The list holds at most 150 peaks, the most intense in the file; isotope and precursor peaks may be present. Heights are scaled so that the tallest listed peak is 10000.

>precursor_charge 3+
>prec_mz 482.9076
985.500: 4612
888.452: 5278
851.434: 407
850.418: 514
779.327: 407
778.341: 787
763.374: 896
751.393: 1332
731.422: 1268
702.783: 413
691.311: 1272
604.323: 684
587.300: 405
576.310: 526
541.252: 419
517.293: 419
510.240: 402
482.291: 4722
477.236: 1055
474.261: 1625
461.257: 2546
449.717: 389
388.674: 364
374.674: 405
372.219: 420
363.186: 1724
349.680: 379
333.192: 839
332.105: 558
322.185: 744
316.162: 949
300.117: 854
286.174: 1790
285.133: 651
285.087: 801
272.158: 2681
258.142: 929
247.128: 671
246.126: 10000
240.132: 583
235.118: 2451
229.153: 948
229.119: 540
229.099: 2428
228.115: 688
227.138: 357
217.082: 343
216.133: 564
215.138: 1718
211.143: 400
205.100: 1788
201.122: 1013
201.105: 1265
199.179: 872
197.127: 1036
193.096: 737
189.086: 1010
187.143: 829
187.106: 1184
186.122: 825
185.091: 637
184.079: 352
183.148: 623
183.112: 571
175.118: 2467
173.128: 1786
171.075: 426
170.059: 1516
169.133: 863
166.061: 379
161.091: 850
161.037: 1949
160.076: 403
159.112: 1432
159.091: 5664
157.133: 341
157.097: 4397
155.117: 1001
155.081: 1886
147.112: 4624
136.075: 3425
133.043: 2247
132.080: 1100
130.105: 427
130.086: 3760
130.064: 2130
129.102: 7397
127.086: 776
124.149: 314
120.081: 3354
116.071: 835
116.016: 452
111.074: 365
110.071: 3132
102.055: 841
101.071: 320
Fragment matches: 147.112 -> y1, 363.186 -> y3, 604.323 -> y5, 751.393 -> y6, 888.452 -> y7, 985.500 -> y8, 587.300 -> y10^2, 129.102 -> y1-18, 130.086 -> y1-17, 258.142 -> y2-18, 133.043 -> a1, 246.126 -> a2, 510.240 -> internal-PHFQ, 101.071 -> Q immonium, 102.055 -> E immonium, 110.071 -> H immonium, 120.081 -> F immonium, 111.074 -> H immonium isotope, 130.105 -> y1-18 isotope, 247.128 -> a2 isotope
Putative peptide: C[Carbamidomethyl]ITSPHFQISEK 0.99
Modifications: carbamidomethylation on C1
Monoisotopic mass: 1445.6973 Da
Cleavages seen: 7 of 11
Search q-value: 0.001
Protein match: Serine/threonine-protein phosphatase 2A 56 kDa regulatory subunit (DASC09_013660, A0AAV5QH59)
Order taken from the database: C1-I2, T3-S4, Q8-I9, S10-E11

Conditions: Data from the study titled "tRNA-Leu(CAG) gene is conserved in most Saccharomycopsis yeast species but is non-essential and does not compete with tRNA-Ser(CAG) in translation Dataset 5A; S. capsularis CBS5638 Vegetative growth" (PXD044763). Sample: Saccharomycopsis capsularis. Sample details: strain: CBS5638; material: cells; time: 3 days (vegetative growth); medium: YPD agar. Proteins were subjected to digestion with trypsin. Acquisition instrument: Q Exactive. Fragments with a clear isotope pattern were recalculated as singly charged ions.